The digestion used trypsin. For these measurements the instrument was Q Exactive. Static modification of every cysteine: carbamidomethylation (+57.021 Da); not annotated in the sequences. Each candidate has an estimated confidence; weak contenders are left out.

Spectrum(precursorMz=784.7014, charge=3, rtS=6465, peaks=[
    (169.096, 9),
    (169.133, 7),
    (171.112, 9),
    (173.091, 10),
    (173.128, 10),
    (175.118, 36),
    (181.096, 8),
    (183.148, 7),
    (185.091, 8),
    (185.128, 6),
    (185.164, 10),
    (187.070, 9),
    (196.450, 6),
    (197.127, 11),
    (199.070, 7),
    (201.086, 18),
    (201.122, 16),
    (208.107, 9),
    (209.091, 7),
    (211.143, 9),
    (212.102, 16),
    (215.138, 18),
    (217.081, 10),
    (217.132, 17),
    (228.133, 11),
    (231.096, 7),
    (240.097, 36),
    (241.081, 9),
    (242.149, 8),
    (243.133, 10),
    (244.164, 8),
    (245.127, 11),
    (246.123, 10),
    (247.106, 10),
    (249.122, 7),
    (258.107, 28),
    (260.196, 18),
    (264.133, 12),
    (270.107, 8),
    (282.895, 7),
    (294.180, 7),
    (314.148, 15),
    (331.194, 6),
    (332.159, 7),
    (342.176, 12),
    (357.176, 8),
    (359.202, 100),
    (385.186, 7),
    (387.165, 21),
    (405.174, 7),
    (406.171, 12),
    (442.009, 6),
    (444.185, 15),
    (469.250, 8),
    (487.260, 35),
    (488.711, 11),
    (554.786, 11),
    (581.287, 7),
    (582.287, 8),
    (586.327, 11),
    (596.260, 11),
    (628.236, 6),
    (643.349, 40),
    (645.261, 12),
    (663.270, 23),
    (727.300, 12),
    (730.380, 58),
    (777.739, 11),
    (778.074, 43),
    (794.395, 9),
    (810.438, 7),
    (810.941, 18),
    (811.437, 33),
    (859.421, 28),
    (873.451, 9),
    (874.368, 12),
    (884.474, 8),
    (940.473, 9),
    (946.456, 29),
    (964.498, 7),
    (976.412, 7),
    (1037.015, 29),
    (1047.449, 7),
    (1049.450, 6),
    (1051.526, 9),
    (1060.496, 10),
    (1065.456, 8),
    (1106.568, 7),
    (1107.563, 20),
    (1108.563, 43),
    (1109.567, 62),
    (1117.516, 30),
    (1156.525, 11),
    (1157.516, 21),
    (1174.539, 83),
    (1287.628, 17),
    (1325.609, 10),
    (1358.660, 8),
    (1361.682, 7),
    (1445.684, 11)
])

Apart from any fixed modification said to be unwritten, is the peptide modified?
None to report.

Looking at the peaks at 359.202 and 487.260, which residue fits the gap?
Gap: 128.058 | Match: glutamine (Q) | Residue mass: 128.059

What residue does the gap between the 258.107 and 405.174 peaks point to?
Difference 147.067, in line with phenylalanine (F) (residue mass 147.068).

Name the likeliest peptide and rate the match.
EQFGSNPFSALGGNSESGVQPSR
Estimated probability: 99%

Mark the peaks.
171.11 int. LG; 175.12 y1; 185.09 int. PS; 185.13 int. AL; 199.07 int. SE-H2O; 212.10 int. NP; 217.08 int. SE; 217.13 int. PF-CO; 228.13 int. VQ; 240.10 b2-H2O; 241.08 b2-NH3; 242.15 int. ALG; 245.13 int. PF; 258.11 b2; 314.15 int. PFS-H2O; 332.16 int. PFS; 342.18 y3-NH3; 359.20 y3; 387.17 b3-H2O; 405.17 b3; 406.17 int. FGSN; 444.19 b4-H2O; 469.25 y4-H2O; 487.26 y4; 586.33 y5; 643.35 y6; 645.26 b6-H2O; 663.27 b6; 730.38 y7; 859.42 y8; 946.46 y9; 976.41 b9-H2O; 1047.45 b10-H2O; 1060.50 y10; 1065.46 b10; 1117.52 y11; 1156.53 y12-H2O; 1157.52 y12-NH3; 1174.54 y12; 1287.63 y13; 1358.66 y14; 1445.68 y15

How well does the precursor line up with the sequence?
+1.9 ppm, based on a calculated m/z of 784.6999.

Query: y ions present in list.
y1, y3, y4, y5, y6, y7, y8, y9, y10, y11, y12, y13, y14 and y15.

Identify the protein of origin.
Ubiquilin-4 (UBQLN4, A0A671V679), residues 305 to 327.